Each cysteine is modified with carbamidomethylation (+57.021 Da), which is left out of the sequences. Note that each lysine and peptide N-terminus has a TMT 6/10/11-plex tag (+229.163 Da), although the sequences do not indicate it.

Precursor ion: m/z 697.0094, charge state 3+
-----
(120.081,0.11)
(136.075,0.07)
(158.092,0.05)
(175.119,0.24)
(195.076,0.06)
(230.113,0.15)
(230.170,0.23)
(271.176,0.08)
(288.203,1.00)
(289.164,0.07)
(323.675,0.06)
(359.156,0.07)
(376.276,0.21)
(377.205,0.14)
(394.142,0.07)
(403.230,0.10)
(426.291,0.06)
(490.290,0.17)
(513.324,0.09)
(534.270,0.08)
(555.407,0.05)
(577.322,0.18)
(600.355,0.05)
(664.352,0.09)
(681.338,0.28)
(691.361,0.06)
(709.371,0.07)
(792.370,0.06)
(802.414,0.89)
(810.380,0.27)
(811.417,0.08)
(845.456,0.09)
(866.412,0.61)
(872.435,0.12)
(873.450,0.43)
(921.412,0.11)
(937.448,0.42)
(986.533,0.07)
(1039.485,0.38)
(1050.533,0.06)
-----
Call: M[Oxidation]LSSSDAITQEFMDLR
Confidence: near certain, 99%
Molecular formula: C85[13C]4H146N21[15N]O31S2
Explained intensity: 88%
Residues the ladder does not order: S5-D6, T9-Q10
Explained peaks:
  288.203 y2+
  802.414 b6-CH4SO+
  866.412 b6+
  873.450 b7-CH4SO+
  937.448 b7+
  1039.485 y8+
  681.338 y5+
  810.380 y6+
  175.119 y1+
  230.170 cleaved tag
  577.322 b3+
  490.290 b2+
  230.113 int(TQ)
  377.205 b1+
  120.081 imm(F)
  921.412 y7-NH3+
  403.230 y3+
  664.352 b4+
  513.324 b3-CH4SO+
  534.270 y4+
  271.176 y2-NH3+
  986.533 b8-CH4SO+
  359.156 int(TQE)
  394.142 int(FMD)
  792.370 y6-H2O+
  426.291 b2-CH4SO+
  1050.533 b8+
  158.092 y1-NH3+
  600.355 b4-CH4SO+

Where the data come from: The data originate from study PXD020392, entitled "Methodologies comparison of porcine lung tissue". Origin (species): Sus scrofa domesticus. Conditions of this sample: material: lung tissue; tmt mix: control and hydrogen sulfide inhalation lung samples; fraction: fraction 4. Peptides were produced with trypsin as the protease. Run on Orbitrap Fusion Lumos, fragmented with HCD.